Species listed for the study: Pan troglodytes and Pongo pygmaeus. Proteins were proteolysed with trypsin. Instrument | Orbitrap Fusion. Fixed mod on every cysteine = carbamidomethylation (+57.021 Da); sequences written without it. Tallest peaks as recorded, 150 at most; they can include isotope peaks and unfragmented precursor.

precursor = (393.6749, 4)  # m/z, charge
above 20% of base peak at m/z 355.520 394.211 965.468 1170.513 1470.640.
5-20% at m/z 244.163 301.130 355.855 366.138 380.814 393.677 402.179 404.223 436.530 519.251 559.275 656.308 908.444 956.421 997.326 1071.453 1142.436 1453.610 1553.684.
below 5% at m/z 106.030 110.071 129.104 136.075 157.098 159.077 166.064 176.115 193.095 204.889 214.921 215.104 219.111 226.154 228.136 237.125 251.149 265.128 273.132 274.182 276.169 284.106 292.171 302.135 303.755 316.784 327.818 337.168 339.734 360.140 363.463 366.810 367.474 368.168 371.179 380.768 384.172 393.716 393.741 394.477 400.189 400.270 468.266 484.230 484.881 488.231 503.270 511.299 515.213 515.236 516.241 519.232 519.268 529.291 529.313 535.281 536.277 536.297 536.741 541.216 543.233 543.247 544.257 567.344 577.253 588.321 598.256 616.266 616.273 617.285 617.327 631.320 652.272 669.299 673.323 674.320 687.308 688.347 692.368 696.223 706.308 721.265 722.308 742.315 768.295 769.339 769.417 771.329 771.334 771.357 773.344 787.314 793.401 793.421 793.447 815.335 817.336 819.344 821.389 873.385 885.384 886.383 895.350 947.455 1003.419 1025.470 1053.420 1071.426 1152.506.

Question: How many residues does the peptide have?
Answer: It has 13 residues.

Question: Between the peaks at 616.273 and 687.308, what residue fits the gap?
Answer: The observed gap, 71.035, agrees with the residue mass of alanine (A), 71.037.

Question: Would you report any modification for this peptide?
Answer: None to report.

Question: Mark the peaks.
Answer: 276.169 y(2)+ +TR; 404.223 y(3)+ +Q; 519.251 y(4)+ +D; 656.308 y(5)+ +H; 771.334 y(6)+ +D; 885.384 y(7)+ +N; 956.421 y(8)+ +A; 1071.453 y(9)+ +D; 1170.513 y(10)+ +V; 436.530 y(11)+++ +H; 1470.640 y(12)+ +Y; 402.179 b(3)+ +TYH; 616.273 b(5)+ +VD; 687.308 b(6)+ +A; 1053.420 b(9)+ +NDH; 1152.506 y(10)-H2O+; 577.253 y(10)-NH3++; 1453.610 y(12)-NH3+; 384.172 b(3)-H2O+; 598.256 b(5)-H2O+; 669.299 b(6)-H2O+; 237.125 a(2)+; 393.677 parent++++; 110.071 immonium H; 136.075 immonium Y; 886.383 y(7)+ isotope

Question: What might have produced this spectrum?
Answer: {"TYHVDANDHDQTR": "very strong"}